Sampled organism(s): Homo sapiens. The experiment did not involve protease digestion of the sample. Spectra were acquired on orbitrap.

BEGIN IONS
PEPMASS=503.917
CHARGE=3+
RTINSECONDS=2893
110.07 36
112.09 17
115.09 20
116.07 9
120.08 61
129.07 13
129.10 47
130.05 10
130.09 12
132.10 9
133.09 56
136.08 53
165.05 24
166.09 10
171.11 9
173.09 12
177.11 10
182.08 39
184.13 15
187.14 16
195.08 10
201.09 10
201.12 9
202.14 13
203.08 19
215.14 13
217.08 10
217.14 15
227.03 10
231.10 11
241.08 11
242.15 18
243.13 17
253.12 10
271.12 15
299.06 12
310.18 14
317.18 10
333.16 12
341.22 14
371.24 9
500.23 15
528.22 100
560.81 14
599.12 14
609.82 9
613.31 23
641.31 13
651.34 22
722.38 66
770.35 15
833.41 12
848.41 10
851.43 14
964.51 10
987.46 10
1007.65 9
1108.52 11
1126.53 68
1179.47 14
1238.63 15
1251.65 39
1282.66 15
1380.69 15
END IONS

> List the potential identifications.
- EEMRLEAERIAY [very strong, 99%]

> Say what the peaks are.
y1	182.08
y2	253.12
y5	651.34
y6	722.38
y7	851.43
y8	964.51
y9++	560.81
y10	1251.65
y11	1380.69
y5-H2O++	317.18
y7-H2O	833.41
b2-H2O	241.08
b4-H2O	528.22
b5-H2O	641.31
b6-H2O	770.35
b9-H2O	1126.53
a2	231.10
int(EA-CO)	173.09
int(EA)	201.09
int(LE-CO)	215.14
int(LE)	243.13
immonium R-NH3	112.09
immonium Y	136.08

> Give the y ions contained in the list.
y1, y2, y5, y6, y7, y8, y9, y10 and y11.